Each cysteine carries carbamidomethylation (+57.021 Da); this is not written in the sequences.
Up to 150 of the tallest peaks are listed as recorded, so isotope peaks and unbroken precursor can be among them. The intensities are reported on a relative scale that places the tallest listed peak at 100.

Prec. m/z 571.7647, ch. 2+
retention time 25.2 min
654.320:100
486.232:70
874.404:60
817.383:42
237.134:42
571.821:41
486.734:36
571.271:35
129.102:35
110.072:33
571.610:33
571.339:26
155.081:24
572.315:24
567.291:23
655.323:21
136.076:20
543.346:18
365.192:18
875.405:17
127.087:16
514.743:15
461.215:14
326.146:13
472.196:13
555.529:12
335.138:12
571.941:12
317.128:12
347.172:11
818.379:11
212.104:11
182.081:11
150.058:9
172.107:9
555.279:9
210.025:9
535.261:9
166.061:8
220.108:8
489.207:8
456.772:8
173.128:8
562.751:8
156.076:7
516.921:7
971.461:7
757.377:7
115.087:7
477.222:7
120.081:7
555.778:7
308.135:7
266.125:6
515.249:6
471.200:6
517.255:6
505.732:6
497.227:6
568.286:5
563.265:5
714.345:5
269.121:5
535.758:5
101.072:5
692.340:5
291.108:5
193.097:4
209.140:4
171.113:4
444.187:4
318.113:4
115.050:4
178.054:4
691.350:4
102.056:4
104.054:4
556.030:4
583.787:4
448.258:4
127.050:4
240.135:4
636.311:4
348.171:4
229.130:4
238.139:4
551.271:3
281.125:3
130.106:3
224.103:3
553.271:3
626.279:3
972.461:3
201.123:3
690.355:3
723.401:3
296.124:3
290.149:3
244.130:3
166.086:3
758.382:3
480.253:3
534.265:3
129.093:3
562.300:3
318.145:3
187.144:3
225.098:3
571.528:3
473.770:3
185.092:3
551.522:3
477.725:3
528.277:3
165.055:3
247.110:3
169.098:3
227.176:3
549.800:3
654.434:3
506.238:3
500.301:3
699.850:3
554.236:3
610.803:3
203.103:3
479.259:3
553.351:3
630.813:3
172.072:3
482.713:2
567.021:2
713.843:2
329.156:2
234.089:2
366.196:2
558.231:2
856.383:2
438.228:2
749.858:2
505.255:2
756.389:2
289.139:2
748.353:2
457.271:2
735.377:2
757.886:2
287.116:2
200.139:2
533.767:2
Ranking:
* GGGPGYSSR(me2)GGY	90%
Molecular formula: C49H71N15O17
Taxon: Homo sapiens
Observed mass: 1141.515 Da
Peaks accounted for: 182.081 [y1]; 296.124 [y3]; 480.253 [y4]; 567.291 [y5]; 654.320 [y6]; 817.383 [y7]; 874.404 [y8]; 971.461 [y9]; 486.232 [y9(2+)]; 514.743 [y10(2+)]; 115.050 [b2]; 172.072 [b3]; 269.121 [b4]; 326.146 [b5]; 489.207 [b6]; 636.311 [y6-18]; 308.135 [b5-18]; 471.200 [b6-18]; 558.231 [b7-18]; 461.215 [a6]; 127.087 [internal GP-28]; 155.081 [internal GP]; 212.104 [internal GGP]; 318.145 [internal PGY]; 136.076 [imm. Y]; 486.734 [y9(2+) isotope]; 515.249 [y10(2+) isotope]; 655.323 [y6 isotope]; 818.379 [y7 isotope]; 875.405 [y8 isotope]; 972.461 [y9 isotope]

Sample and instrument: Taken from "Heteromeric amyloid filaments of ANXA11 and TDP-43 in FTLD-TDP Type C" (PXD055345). Sample origin: Homo sapiens. Protease: chymotrypsin. Fragmentation: HCD; instrument: Q Exactive Plus.